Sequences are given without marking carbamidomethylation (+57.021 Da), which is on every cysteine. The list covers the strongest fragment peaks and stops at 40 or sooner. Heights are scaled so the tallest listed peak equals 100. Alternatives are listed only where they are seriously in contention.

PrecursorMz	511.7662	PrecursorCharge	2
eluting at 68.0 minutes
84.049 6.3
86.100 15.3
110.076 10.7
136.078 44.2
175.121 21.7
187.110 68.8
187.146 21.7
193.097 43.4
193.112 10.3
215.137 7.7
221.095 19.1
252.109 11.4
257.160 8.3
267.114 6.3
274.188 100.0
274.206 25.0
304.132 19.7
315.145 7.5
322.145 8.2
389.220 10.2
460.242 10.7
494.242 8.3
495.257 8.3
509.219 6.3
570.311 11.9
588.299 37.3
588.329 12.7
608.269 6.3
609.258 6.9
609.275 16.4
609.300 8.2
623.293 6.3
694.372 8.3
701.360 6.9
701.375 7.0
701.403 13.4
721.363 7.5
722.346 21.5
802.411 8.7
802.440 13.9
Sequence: GYTLQADVR (high)
Modifications: none | Precursor mass error: -1.4 ppm | Share of listed intensity explained: 48% | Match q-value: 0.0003 | Order not shown by the fragments: G1-Y2, L4-A6
Marked peaks:
84.049 6.3 (?)
86.100 15.3 (imm L/I)
110.076 10.7 (?)
136.078 44.2 (imm Y)
175.121 21.7 (y1)
187.110 68.8 (?)
187.146 21.7 (?)
193.097 43.4 (a2)
193.112 10.3 (?)
215.137 7.7 (?)
221.095 19.1 (b2)
252.109 11.4 (?)
257.160 8.3 (y2-NH3)
267.114 6.3 (?)
274.188 100.0 (y2)
274.206 25.0 (?)
304.132 19.7 (b3-H2O)
315.145 7.5 (?)
322.145 8.2 (b3)
389.220 10.2 (y3)
460.242 10.7 (?)
494.242 8.3 (?)
495.257 8.3 (?)
509.219 6.3 (?)
570.311 11.9 (y5-H2O)
588.299 37.3 (?)
588.329 12.7 (?)
608.269 6.3 (?)
609.258 6.9 (?)
609.275 16.4 (?)
609.300 8.2 (?)
623.293 6.3 (?)
694.372 8.3 (?)
701.360 6.9 (?)
701.375 7.0 (?)
701.403 13.4 (y6)
721.363 7.5 (?)
722.346 21.5 (?)
802.411 8.7 (?)
802.440 13.9 (y7)

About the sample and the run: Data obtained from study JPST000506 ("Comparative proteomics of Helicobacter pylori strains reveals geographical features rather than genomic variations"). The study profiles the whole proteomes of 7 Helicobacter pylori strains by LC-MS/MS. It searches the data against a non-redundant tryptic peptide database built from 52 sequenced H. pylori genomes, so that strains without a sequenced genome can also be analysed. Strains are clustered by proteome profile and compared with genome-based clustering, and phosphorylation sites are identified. Conditions of this sample: organism: Helicobacter pylori. Protease used: trypsin.